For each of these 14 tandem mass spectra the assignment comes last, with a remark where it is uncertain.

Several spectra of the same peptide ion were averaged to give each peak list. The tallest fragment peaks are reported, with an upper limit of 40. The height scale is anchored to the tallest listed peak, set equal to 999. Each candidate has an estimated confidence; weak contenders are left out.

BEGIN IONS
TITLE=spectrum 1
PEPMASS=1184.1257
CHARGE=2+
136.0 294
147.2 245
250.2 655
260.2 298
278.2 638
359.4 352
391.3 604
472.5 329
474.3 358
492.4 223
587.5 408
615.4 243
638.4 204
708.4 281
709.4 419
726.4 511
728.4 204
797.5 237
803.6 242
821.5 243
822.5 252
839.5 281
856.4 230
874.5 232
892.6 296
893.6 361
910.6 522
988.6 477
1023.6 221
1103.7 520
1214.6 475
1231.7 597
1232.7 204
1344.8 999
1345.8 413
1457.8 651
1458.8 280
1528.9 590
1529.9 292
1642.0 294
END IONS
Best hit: NYITYALALLQDNATDDIVIK
Confidence in the match: firm, 99%
Could also be: none found
Backbone bonds with an ion: 16 of 20
Assignments: y1 +K at 147.2; y3 +VI at 359.4; y4 +I at 472.5; y5 +D at 587.5; y7 +TD at 803.6; y8 +A at 874.5; y9 +N at 988.6; y10 +D at 1103.7; y11 +Q at 1231.7; y12 +L at 1344.8; y13 +L at 1457.8; y14 +A at 1528.9; y15 +L at 1642.0; b2 +NY at 278.2; b3 +I at 391.3; b4 +T at 492.4; b6 +YA at 726.4; b7 +L at 839.5; b8 +A at 910.6; b9 +L at 1023.6; y11-NH3 at 1214.6; b4-H2O at 474.3; b5-NH3 at 638.4; b6-H2O at 708.4; b6-NH3 at 709.4; b7-H2O at 821.5; b7-NH3 at 822.5; b8-H2O at 892.6; b8-NH3 at 893.6; a2 at 250.2; b2-H2O or y2 at 260.2; Y immonium at 136.0; y11 isotope at 1232.7; y12 isotope at 1345.8; y13 isotope at 1458.8; y14 isotope at 1529.9

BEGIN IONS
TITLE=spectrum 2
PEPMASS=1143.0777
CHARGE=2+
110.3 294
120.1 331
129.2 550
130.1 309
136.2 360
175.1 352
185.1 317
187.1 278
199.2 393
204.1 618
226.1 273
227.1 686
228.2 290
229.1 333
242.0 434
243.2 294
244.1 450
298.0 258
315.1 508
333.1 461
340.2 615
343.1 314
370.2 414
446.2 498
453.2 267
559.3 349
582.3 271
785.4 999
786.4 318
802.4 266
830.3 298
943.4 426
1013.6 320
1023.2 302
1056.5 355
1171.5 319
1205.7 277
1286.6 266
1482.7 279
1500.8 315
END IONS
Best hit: LQQYC(cam)HLLDDLTPELLEGK
Confidence in the match: firm, 99%
Could also be: none found
Backbone bonds with an ion: 12 of 18
Assignments: y2 +GK at 204.1; y3 +E at 333.1; y4 +L at 446.2; y5 +L at 559.3; y7 +PE at 785.4; b2 +LQ at 242.0; b3 +Q at 370.2; b6 +YC(cam)H at 830.3; b7 +L at 943.4; b8 +L at 1056.5; b9 +D at 1171.5; b10 +D at 1286.6; b12 +LT at 1500.8; y1-H2O at 129.2; y2-NH3 at 187.1; b12-H2O at 1482.7; a6 at 802.4; Y immonium at 136.2; y7 isotope at 786.4

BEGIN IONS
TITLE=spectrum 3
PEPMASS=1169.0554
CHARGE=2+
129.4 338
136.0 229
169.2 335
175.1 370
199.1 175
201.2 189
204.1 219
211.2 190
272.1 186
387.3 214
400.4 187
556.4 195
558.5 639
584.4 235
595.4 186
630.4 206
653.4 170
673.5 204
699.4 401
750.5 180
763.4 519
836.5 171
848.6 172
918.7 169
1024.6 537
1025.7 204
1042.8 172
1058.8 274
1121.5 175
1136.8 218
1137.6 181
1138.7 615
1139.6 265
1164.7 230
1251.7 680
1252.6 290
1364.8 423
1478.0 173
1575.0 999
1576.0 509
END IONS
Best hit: PAMSGGM(ox)DPLLLNGMYDQGVVR
Confidence in the match: fair, 70%
Could also be: PAM(ox)SGGMDPLLLNGMYDQGVVR (speculative, 30%)
Assignments under the best match: y1 +R at 175.1; y5 at 558.5; y6 +D at 673.5; y7 +Y at 836.5; y9 +GM at 1024.6; y10 +N at 1138.7; y11 +L at 1251.7; y12 +L at 1364.8; y13 +L at 1478.0; y14 +P at 1575.0; b2 +PA at 169.2; b4 +MS at 387.3; b8 at 763.4; y10-NH3 at 1121.5; b7-H2O at 630.4; a3 at 272.1; Y immonium at 136.0; y9 isotope at 1025.7; y10 isotope at 1139.6; y11 isotope at 1252.6; y14 isotope at 1576.0

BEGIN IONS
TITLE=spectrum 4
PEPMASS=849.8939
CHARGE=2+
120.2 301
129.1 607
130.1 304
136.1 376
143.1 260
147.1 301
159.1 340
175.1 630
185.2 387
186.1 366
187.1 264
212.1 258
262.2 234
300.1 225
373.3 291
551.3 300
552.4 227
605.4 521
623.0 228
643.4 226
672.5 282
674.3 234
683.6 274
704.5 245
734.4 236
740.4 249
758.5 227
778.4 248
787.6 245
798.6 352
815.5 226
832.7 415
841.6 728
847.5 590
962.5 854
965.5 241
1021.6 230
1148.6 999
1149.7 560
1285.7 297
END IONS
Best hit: NANNHWDLEWMIR
Confidence in the match: firm, 99%
Could also be: none found
Backbone bonds with an ion: 8 of 12
Assignments: y1 +R at 175.1; y4 +WMI at 605.4; y5 +E at 734.4; y6 +L at 847.5; y7 +D at 962.5; y8 +W at 1148.6; y9 +H at 1285.7; y9++ at 643.4; b3 +NAN at 300.1; b5 +NH at 551.3; b8 +WDL at 965.5; W immonium at 159.1; y8 isotope at 1149.7

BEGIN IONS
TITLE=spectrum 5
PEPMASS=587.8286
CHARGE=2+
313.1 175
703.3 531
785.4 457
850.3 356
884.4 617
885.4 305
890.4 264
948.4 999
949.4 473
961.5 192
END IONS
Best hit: LIVM(ox)SPSGVQK
Confidence in the match: tentative, 60%
Could also be: none found
Assignments: y9 at 948.4; y9 isotope at 949.4

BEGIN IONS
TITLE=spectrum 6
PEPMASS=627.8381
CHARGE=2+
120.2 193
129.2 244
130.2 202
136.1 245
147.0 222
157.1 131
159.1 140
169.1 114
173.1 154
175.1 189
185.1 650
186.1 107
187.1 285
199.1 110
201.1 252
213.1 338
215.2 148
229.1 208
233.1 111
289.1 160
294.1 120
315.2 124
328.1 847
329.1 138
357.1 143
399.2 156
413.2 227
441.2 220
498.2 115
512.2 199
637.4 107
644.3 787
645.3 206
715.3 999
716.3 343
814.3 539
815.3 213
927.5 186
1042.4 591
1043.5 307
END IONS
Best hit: LVDLVAPEEGGR
Confidence in the match: firm, 99%
Could also be: none found
Backbone bonds with an ion: 7 of 11
Assignments: y1 +R at 175.1; y3 +GG at 289.1; y6 +PEE at 644.3; y7 +A at 715.3; y8 +V at 814.3; y9 +L at 927.5; y10 +D at 1042.4; b2 +LV at 213.1; b3 +D at 328.1; b4 +L at 441.2; y1-H2O at 157.1; a2 at 185.1; a4 at 413.2; a5 at 512.2; y6 isotope at 645.3; y7 isotope at 716.3; y8 isotope at 815.3; y10 isotope at 1043.5

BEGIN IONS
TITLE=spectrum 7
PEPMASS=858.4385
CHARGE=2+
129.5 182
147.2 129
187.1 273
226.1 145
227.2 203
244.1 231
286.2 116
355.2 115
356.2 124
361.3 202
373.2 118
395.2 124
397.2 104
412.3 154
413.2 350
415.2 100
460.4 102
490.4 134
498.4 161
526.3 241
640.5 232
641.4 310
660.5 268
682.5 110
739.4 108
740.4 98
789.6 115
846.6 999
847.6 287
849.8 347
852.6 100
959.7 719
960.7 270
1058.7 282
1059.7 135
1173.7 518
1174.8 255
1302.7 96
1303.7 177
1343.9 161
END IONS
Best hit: QDEGLDVIGEGLETLK
Confidence in the match: firm, 99%
Could also be: none found
Backbone bonds with an ion: 11 of 15
Assignments: y1 +K at 147.2; y3 +TL at 361.3; y4 +E at 490.4; y6 +GL at 660.5; y7 +E at 789.6; y8 +G at 846.6; y9 +I at 959.7; y10 +V at 1058.7; y11 +D at 1173.7; y13 +GL at 1343.9; b2 +QD at 244.1; b3 +E at 373.2; b2-H2O at 226.1; b2-NH3 at 227.2; b3-H2O at 355.2; b3-NH3 at 356.2; b4-H2O at 412.3; b4-NH3 at 413.2; b5-NH3 at 526.3; b6-H2O at 640.5; b6-NH3 at 641.4; b7-H2O at 739.4; b8-H2O at 852.6; p-H2O++ at 849.8; y8 isotope at 847.6; y9 isotope at 960.7; y10 isotope at 1059.7; y11 isotope at 1174.8

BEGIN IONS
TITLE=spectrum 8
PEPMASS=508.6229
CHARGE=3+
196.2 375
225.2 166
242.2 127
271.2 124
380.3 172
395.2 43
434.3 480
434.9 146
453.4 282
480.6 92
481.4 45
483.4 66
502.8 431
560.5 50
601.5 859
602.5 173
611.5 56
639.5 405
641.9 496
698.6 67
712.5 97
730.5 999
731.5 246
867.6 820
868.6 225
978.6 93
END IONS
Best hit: QLSSLQHEITVLR
Confidence in the match: good, 90%
Could also be: none found
Backbone bonds with an ion: 5 of 12
Assignments: y5 at 601.5; y6 +E at 730.5; y7 +H at 867.6; y7++ at 434.3; y11++ at 641.9; y12++ +L at 698.6; b2 +QL at 242.2; y2-NH3 at 271.2; y6-H2O at 712.5; y8-NH3 at 978.6; b2-NH3 at 225.2; b6-H2O at 639.5; b8-H2O++ at 453.4; b10-H2O++ at 560.5; p-H2O+++ at 502.8; y5 isotope at 602.5; y6 isotope at 731.5; y7 isotope at 868.6

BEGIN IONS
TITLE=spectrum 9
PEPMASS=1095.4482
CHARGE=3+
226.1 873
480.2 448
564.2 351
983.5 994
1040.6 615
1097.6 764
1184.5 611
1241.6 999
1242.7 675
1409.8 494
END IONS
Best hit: MYQGAGEDM(ox)GGAGGM(ox)DEDAPAGSGGPGPKIEEVD
Confidence in the match: tentative, 45%
Could also be: M(ox)YQGAGEDM(ox)GGAGGMDEDAPAGSGGPGPKIEEVD (speculative, 5%); M(ox)YQGAGEDMGGAGGM(ox)DEDAPAGSGGPGPKIEEVD (speculative, 5%)
Assignments under the best match: y9 at 983.5; y10 +G at 1040.6; y11 +G at 1097.6; y13 +GS at 1241.6; y15 +PA at 1409.8; b4 at 480.2; b12 at 1184.5; y13 isotope at 1242.7

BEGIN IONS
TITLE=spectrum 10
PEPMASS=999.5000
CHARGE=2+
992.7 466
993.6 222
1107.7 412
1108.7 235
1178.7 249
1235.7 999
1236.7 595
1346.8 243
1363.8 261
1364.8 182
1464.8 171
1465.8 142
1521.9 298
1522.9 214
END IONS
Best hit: LTDFGTQGADSNNILYLR
Confidence in the match: good, 90%
Could also be: none found
Backbone bonds with an ion: 7 of 17
Assignments: y8 at 992.7; y9 +D at 1107.7; y10 +A at 1178.7; y11 +G at 1235.7; y12 +Q at 1363.8; y13 +T at 1464.8; y14 +G at 1521.9; y12-NH3 at 1346.8; y8 isotope at 993.6; y9 isotope at 1108.7; y11 isotope at 1236.7; y12 isotope at 1364.8; y13 isotope at 1465.8; y14 isotope at 1522.9

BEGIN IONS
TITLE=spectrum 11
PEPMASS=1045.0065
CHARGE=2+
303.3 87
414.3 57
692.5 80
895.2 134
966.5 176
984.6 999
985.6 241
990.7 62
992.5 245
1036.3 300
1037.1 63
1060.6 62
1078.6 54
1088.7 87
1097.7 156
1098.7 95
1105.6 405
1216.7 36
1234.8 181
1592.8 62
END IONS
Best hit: N(deam)GQLGQQQHLPSSTDGHGVK
Confidence in the match: fair, 75%
Could also be: NGQ(deam)LGQQQHLPSSTDGHGVK (speculative, 5%)
Assignments under the best match: y3 +GVK at 303.3; y10 at 984.6; y11 +L at 1097.7; y12 +H at 1234.8; y17++ at 895.2; b4 at 414.3; b9 at 992.5; b10 +L at 1105.6; b15 at 1592.8; y10-H2O at 966.5; y12-H2O at 1216.7; b10-NH3 at 1088.7; p-H2O++ at 1036.3; y10 isotope at 985.6; y11 isotope at 1098.7

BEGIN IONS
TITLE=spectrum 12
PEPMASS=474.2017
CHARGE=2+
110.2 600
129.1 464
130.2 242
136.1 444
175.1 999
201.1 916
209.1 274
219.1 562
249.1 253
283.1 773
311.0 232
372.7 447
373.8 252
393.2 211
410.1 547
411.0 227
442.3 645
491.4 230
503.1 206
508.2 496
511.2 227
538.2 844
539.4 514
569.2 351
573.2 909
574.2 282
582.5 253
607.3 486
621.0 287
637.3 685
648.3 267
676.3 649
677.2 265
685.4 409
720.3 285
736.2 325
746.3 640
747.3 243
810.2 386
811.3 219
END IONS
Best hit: M(ox)YVTM(ox)DR
Confidence in the match: firm, 98%
Could also be: none found
Backbone bonds with an ion: 4 of 6
From protein: 2,3-bisphosphoglycerate-independent phosphoglycerate mutase (P30792)
Assignments: y1 +R at 175.1; y4 +TM(ox)D at 538.2; y5 +V at 637.3; b2 +M(ox)Y at 311.0; b3 +V at 410.1; b4 +T at 511.2; a2 at 283.1; Y immonium at 136.1

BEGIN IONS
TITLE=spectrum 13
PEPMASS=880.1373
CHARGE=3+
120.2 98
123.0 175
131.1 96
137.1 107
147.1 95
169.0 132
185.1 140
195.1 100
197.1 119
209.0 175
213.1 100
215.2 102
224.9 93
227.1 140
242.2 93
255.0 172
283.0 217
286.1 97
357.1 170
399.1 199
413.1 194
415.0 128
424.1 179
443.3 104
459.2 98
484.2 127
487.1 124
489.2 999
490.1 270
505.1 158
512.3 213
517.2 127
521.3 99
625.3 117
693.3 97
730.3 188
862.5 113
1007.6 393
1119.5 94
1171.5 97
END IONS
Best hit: LLADVIPPNDIGVTFDDIGALENVK
Confidence in the match: good, 90%
Could also be: none found
Backbone bonds with an ion: 8 of 24
Assignments: y1 +K at 147.1; y4 +ENV at 489.2; y7 +GAL at 730.3; y19++ at 1007.6; y22++ +DVI at 1171.5; b2 +LL at 227.1; b4 +AD at 413.1; b5 +V at 512.3; b6 +I at 625.3; b2-H2O at 209.0; a5 at 484.2; y4 isotope at 490.1

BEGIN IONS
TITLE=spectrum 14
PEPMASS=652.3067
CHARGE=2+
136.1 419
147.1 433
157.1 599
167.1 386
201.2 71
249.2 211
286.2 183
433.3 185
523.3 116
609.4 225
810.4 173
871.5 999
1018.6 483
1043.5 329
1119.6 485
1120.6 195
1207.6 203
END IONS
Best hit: PSTFMMDYLAK
Confidence in the match: firm, 99%
Could also be: none found
Backbone bonds with an ion: 6 of 10
Assignments: y1 +K at 147.1; y5 at 609.4; y7 +MM at 871.5; y8 +F at 1018.6; y9 +T at 1119.6; b3 +PST at 286.2; b4 +F at 433.3; b7 +MMD at 810.4; y2-NH3 at 201.2; b2-H2O at 167.1; a2 at 157.1; Y immonium at 136.1; y9 isotope at 1120.6

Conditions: Biological source: Zea mays. The technique used to fragment the peptides was HCD. Fragment m/z values are accurate only to about 0.5.